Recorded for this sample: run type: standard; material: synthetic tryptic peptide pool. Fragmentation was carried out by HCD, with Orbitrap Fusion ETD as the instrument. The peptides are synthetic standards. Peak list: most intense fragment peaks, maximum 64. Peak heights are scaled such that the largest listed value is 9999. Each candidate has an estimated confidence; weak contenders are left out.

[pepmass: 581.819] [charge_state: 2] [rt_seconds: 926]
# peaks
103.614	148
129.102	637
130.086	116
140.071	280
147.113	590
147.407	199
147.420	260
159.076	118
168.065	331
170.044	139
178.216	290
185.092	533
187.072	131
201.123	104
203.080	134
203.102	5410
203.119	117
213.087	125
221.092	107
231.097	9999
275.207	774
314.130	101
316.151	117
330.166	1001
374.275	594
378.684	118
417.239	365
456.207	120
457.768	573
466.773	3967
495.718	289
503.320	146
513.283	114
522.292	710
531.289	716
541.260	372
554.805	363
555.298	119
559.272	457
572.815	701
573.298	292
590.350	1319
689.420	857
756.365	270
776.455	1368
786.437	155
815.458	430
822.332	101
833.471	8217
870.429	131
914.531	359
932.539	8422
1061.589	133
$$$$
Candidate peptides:
* TEVGSVSEVKK - high
Modified residues: none; Elemental formula: C49H87N13O19; Backbone bonds with an ion: 10 of 10; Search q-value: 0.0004; Observed mass: 1161.623 Da; Specificity: one end was not made by the enzyme; Order not fixed by the main ion series: none
Identified fragments: y1 (147.113), y2 (275.207), y3 (374.275), y4 (503.320), y5 (590.350), y6 (689.420), y7 (776.455), y8 (833.471), y8++ (417.239), y9 (932.539), y9++ (466.773), y10 (1061.589), y10++ (531.289), b2 (231.097), b3 (330.166), y1-H2O (129.102), y1-NH3 (130.086), y8-H2O (815.458), y9-H2O (914.531), y9-H2O++ (457.768), y10-H2O++ (522.292), b2-H2O (213.087), b5-H2O (456.207), a2 (203.102), precursor-H2O++ (572.815), internal VSE (316.151)